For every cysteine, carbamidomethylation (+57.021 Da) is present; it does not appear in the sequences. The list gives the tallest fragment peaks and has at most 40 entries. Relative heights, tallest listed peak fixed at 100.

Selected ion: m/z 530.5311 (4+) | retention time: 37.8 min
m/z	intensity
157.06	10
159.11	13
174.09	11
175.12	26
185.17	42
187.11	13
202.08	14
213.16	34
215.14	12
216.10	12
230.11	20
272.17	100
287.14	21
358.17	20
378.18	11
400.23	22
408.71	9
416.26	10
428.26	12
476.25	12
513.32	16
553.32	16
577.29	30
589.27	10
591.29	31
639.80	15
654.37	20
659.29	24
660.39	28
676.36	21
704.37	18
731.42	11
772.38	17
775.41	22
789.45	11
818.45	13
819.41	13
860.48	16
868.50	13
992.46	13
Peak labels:
mz,ion
175.12,y1 +R
416.26,y3 +LQ
553.32,y4 +H
654.37,y5 +T
868.50,y7 +TL
202.08,b2 +NS
174.09,a2
First choice: NSQSVIHTGGQAATLTHLQR
P(correct): 90%
Mods: none | Chemical formula: C88H147N31O30 | Precursor mass error: +1.1 ppm | Bond coverage: 6 of 19 | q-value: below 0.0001 | Organism: Paracoccus denitrificans | Order taken from the database: N1-S2, Q3-A13, T14-L15, L18-Q19

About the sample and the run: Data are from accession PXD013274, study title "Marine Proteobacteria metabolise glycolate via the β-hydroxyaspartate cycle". The biological source of the sample is Paracoccus denitrificans PD1222. Conditions of this sample: strain: PD1222; material: cells; time: mid-exponential phase; extract: SDS lysate, tryptic peptides (SP3). The digest was prepared with trypsin. Analysis was carried out on Q Exactive.